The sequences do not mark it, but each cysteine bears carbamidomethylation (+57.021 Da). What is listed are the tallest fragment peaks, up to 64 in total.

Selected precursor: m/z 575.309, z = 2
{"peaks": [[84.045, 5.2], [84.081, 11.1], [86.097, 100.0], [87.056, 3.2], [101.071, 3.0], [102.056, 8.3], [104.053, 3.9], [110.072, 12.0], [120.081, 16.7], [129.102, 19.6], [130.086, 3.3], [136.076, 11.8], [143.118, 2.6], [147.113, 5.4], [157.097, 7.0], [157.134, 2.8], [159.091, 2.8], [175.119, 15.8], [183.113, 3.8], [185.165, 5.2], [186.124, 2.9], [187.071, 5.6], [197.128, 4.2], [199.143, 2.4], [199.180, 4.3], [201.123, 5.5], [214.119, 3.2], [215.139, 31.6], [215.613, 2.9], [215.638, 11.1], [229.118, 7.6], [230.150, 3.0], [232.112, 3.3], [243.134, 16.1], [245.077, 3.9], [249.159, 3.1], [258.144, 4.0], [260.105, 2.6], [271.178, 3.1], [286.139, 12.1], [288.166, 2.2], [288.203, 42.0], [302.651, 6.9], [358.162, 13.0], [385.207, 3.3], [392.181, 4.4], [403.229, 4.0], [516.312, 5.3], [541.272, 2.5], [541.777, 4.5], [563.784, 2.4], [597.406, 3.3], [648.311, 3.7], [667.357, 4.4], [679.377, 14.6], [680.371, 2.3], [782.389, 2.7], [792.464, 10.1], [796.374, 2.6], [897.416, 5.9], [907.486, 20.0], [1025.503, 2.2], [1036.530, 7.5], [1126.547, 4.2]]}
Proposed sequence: IEDLYLDLR (0.99)
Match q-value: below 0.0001; Source protein: Spectrin beta chain (EmuJ_000849000, A0A068YF82); Residues: 61-69; Order not shown by the fragments: none
Peak assignments:
- E-18 immonium, 84.045
- L/I immonium, 86.097
- E immonium, 102.056
- Y immonium, 136.076
- y1, 175.119
- int(DL-28), 201.123
- a2, 215.139
- int(DL), 229.118
- b2, 243.134
- int(ED), 245.077
- y2-17, 271.178
- y2, 288.203
- b3, 358.162
- int(DLY), 392.181
- y3, 403.229
- y4, 516.312
- y5, 679.377
- y6, 792.464
- y7, 907.486
- y8, 1036.530
Further peaks fit a co-eluting peptide: VGEVVITKDDTLFMR, 3+, precursor 574.98. Ions: b2 157.097, b3 286.139, b4 385.207, y5 667.357, y6 782.389, y7 897.416, y8 1025.503

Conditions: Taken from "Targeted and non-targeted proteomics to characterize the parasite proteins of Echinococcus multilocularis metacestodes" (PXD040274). Source organism: Echinococcus multilocularis. Experimental condition: material: metacestode vesicle tissue; method: nanoLC C18, Q Exactive, data-dependent label-free. Digestion protease: trypsin. The peptide ions were fragmented by HCD.